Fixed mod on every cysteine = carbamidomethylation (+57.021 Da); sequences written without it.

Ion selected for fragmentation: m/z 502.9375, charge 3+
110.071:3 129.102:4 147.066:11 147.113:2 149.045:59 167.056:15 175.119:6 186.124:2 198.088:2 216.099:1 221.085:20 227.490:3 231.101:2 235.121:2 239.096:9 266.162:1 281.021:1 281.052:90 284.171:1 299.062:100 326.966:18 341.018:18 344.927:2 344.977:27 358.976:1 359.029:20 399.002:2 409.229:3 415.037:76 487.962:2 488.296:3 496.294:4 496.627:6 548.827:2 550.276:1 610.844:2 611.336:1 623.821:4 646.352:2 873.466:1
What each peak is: 147.113: y1+ +K | 284.171: y2+ +H | 873.466: y7+ | 610.844: y10++ +PHL | 646.352: y11++ +A | 216.099: b3+ +AGS | 129.102: y1-H2O+ | 266.162: y2-H2O+ | 198.088: b3-H2O+ | 110.071: imm(H)
Rank 1: AGSAPHLTHHTLHK - 90%
Monoisotopic mass: 1505.7851 Da
Precursor error: +3.7 ppm
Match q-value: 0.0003
Organism: Bos taurus
Residues the ladder does not order: A1-S3, P5-L7, T8-L12

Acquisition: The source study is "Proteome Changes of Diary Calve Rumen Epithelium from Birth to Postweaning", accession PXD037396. The sample was obtained from Bos taurus. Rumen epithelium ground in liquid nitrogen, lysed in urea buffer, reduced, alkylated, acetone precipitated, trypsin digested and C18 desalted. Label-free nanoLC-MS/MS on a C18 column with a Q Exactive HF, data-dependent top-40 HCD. Sample details: strain: Holstein; material: rumen epithelium. Cleaved with trypsin. How were the spectra acquired? On Q Exactive HF, using HCD.